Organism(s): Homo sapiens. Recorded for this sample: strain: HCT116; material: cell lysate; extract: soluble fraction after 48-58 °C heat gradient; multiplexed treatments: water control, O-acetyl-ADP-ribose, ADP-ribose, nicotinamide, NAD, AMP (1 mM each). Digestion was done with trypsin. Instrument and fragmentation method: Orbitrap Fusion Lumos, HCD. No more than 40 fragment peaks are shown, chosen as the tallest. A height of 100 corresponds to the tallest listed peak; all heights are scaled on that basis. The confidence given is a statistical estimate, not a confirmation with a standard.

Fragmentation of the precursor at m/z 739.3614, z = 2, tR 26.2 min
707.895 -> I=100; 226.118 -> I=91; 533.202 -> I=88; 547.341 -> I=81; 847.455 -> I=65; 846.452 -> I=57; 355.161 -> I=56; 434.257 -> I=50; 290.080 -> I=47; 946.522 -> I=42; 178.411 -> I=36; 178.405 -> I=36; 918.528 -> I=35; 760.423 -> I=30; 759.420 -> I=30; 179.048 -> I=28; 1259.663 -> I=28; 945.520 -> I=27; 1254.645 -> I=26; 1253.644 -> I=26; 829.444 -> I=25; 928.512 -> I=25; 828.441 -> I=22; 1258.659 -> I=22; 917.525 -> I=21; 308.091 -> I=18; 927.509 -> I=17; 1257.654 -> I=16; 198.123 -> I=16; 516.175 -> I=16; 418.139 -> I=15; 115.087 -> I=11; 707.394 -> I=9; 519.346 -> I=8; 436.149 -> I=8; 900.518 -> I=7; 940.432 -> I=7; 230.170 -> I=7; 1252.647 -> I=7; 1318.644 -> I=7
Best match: [TMTpro]-ELPDSVPQEC[Carbamidomethyl]
Certainty: near certain
Calculated mass: 1476.7091 Da; Matched intensity: 55%; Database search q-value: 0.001; From protein: Myoferlin (MYOF, Q9NZM1); Position in protein: 1544-1553; Neutral mass: 1476.708 Da; Termini: one end was not made by the enzyme; Order not fixed by the main ion series: P3-D4
Peaks accounted for: internal-PQ = 226.118, y4 = 533.202, b2 = 547.341, b5 = 846.452, internal-PQE = 355.161, b1 = 434.257, y2-H2O = 290.080, b4 = 759.420, y1 = 179.048, b6 = 945.520, b5-H2O = 828.441, a6 = 917.525, y2 = 308.091, b6-H2O = 927.509, internal-PQ-CO = 198.123, y4-NH3 = 516.175, y3-H2O = 418.139, a2 = 519.346, y3 = 436.149